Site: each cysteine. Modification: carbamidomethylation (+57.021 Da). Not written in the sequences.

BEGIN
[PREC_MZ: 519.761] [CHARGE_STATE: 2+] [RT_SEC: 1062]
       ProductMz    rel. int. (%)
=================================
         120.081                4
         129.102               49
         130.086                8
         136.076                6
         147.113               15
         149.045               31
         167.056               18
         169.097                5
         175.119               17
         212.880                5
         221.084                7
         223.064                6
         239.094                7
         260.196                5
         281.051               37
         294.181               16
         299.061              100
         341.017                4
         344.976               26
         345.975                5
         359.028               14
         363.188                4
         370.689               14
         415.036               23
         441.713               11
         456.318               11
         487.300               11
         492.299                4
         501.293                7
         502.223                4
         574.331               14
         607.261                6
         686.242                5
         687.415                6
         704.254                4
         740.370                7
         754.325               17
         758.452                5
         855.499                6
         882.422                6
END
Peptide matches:
#1 GVKFDESEK, very strong
Modifications: none; Elemental formula: C45H71N11O17; Theoretical neutral mass: 1037.5029 Da; Share of listed intensity explained: 22%; Bonds covered: 5 of 8; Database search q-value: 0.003; Protein: Endoplasmin (HSP90B1, P14625); Location: 595-603; Observed mass: 1037.507 Da; Specificity: one end was not made by the enzyme
What each peak is: 120.081 is imm. F; 129.102 is a2; 130.086 is y1-NH3; 147.113 is y1; 363.188 is y3; 441.713 is y7^2; 607.261 is y5; 754.325 is y6; 882.422 is y7

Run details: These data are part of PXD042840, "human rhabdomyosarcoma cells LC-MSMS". The biological source of the sample is Homo sapiens. Sample details: run type: blank. Proteolytic enzyme: trypsin. Mass spectrometer: Q Exactive HF. Fragmentation method: HCD.